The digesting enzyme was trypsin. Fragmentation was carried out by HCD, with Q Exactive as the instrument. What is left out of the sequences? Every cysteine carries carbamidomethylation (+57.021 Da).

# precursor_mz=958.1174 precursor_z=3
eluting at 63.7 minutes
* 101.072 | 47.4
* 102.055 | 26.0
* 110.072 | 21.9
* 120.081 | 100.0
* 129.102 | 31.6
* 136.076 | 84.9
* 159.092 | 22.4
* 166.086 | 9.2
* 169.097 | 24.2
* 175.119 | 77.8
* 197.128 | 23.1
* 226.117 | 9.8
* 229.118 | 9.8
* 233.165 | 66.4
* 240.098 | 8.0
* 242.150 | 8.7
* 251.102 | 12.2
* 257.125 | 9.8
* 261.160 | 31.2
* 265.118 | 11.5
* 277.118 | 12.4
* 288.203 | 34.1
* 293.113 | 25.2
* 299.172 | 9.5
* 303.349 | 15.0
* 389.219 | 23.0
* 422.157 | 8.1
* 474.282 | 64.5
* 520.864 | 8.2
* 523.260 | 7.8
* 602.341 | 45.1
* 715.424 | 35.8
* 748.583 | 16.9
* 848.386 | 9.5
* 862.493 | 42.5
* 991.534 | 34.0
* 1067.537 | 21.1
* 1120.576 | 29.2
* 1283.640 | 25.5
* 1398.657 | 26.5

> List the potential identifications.
FLQQNDKDGDAELDYEEFLQWIR (almost certain, 99%)

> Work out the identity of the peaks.
101.072 is Q immonium, 102.055 is E immonium, 120.081 is F immonium, 136.076 is Y immonium, 159.092 is W immonium, 175.119 is y(1), 229.118 is int. LD, 233.165 is a(2), 242.150 is int. LQ, 257.125 is int. QQ, 261.160 is b(2), 265.118 is int. YE-CO, 277.118 is int. EF, 288.203 is y(2), 293.113 is int. YE, 389.219 is b(3), 422.157 is int. YEE, 474.282 is y(3), 602.341 is y(4), 715.424 is y(5), 862.493 is y(6), 991.534 is y(7), 1120.576 is y(8), 1283.640 is y(9), 1398.657 is y(10)

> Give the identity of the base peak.
m/z 120.081 is due to F immonium, that is, the immonium ion of phenylalanine.

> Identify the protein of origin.
Uncharacterized protein (BOX15_Mlig025708g1, A0A267GP30), residues 120 to 142; it is shared, with other genes numbering 1.

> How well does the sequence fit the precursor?
Expected m/z 958.1190; deviation -1.7 ppm.

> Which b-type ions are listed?
b2 and b3.